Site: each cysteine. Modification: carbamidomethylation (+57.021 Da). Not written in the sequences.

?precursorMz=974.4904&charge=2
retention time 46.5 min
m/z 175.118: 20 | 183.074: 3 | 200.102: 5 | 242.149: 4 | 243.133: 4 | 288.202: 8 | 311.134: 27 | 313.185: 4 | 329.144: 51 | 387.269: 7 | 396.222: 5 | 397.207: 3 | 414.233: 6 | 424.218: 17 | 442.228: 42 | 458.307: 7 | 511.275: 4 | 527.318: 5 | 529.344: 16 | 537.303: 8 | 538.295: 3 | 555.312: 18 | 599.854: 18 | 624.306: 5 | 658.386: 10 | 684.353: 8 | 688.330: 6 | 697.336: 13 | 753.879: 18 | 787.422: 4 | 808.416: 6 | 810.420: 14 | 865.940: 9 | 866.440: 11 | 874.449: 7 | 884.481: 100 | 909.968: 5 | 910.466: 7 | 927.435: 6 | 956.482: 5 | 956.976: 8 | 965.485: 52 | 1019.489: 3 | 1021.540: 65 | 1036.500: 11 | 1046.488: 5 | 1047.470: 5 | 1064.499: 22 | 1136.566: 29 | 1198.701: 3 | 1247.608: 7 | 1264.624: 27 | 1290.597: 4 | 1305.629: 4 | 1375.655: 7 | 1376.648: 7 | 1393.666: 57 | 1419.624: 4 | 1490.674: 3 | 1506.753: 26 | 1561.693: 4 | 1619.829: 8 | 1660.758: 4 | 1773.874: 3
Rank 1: EAQLIEQDHPEEAAVIR
Confidence in the match: 0.99
Chemical formula: C83H134N24O30 | Precursor error: -1.8 ppm | Backbone bonds with an ion: 16 of 16 | Measured neutral mass: 1946.966 Da | Stretches of unproven order: none
Peaks accounted for:
175.12  y1
183.07  b2-H2O
200.10  internal-AQ
242.15  internal-QL
243.13  internal-IE
288.20  y2
311.13  b3-H2O
313.19  internal-AQL
329.14  b3
387.27  y3
414.23  a4
424.22  b4-H2O
442.23  b4
458.31  y4
511.28  y9++
527.32  a5
529.34  y5
537.30  b5-H2O
555.31  b5
624.31  y11-NH3++
658.39  y6
684.35  b6
688.33  y12-H2O++
697.34  y12++
753.88  y13++
787.42  y7
810.42  y14++
865.94  y15-NH3++
866.44  y15-NH3++ 13C
874.45  y15++
884.48  y8
909.97  y16++
910.47  y16++ 13C
927.44  b8
965.49  precursor-H2O++
1021.54  y9
1036.50  a9
1046.49  b9-H2O
1047.47  b9-NH3
1064.50  b9
1136.57  y10
1247.61  y11-NH3
1264.62  y11
1290.60  b11
1375.66  y12-H2O
1376.65  y12-NH3
1393.67  y12
1419.62  b12
1490.67  b13
1506.75  y13
1619.83  y14
1773.87  b16

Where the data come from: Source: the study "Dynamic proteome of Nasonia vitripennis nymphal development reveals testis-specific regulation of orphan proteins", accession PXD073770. The sample was taken from Nasonia vitripennis. The digesting enzyme was trypsin. Analysis was carried out on Q Exactive HF.